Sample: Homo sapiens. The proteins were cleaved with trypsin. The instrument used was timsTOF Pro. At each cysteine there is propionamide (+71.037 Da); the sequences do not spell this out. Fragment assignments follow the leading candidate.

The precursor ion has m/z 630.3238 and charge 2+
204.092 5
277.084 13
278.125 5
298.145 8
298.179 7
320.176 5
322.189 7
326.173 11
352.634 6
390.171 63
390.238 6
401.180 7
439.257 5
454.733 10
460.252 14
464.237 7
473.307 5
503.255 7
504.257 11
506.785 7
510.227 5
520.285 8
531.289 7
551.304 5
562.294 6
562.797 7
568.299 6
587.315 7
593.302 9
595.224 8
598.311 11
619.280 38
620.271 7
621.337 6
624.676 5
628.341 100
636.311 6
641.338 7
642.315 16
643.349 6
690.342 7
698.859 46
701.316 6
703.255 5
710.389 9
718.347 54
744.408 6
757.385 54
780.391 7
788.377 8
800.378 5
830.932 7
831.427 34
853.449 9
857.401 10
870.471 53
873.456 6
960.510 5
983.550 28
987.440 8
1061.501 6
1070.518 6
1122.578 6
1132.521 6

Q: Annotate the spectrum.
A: 531.29: y(4), 628.34: y(5), 757.39: y(6), 870.47: y(7), 983.55: y(8), 277.08: b(2), 390.17: b(3), 503.26: b(4), 401.18: y(3)-NH3, 853.45: y(7)-NH3, 326.17: b(3)-CH4SO, 439.26: b(4)-CH4SO, 568.30: b(5)-CH4SO

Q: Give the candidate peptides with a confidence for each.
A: M[Oxidation]ELLEPLNER, 0.99

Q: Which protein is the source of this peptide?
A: Spectrin beta chain, non-erythrocytic 1 (SPTBN1, Q01082), residues 1468 to 1477.

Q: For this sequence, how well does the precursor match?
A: The calculated m/z equals 630.3186; accordingly, the error equals +8.2 ppm.

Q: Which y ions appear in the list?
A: y4, y5, y6, y7 and y8.

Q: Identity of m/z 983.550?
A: m/z 983.550, ion y(8), the last 8 residues (LLEPLNER), charge 1+.